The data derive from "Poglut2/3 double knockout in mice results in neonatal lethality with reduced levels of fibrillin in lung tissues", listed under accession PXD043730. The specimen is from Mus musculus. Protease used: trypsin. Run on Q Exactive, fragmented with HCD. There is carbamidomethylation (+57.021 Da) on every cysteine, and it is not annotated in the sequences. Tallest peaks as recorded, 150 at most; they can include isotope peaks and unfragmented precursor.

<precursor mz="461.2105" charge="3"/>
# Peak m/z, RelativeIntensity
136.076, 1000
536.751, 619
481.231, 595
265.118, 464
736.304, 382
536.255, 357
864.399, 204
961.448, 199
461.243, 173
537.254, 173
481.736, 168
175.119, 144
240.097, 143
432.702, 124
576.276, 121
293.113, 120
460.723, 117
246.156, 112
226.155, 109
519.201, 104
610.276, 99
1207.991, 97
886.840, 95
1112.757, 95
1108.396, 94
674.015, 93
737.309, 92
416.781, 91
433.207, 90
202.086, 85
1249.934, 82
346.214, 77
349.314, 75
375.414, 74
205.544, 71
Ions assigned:
- 175.119: y1
- 246.156: y2
- 576.276: y5
- 736.304: y6
- 864.399: y7
- 432.702: y7^2+
- 961.448: y8
- 481.231: y8^2+
- 293.113: b2
- 536.255: y9-H2O^2+
- 265.118: a2
- 226.155: internal-PK
- 136.076: Y immonium
- 433.207: y7^2+ isotope
- 481.736: y8^2+ isotope
- 737.309: y6 isotope
Proposed peptides:
1. YEQPKCDNTAR [99%]
Chemical formula: C56H88N18O21S
Precursor mass error: +0.3 ppm
Share of listed intensity explained: 64%
Bonds covered: 7 of 10
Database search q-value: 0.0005
Protein match: SPARC-related modular calcium-binding protein 2 (Smoc2, Q8CD91)
Location: 276-286
Organism: Mus musculus
Observed mass: 1380.610 Da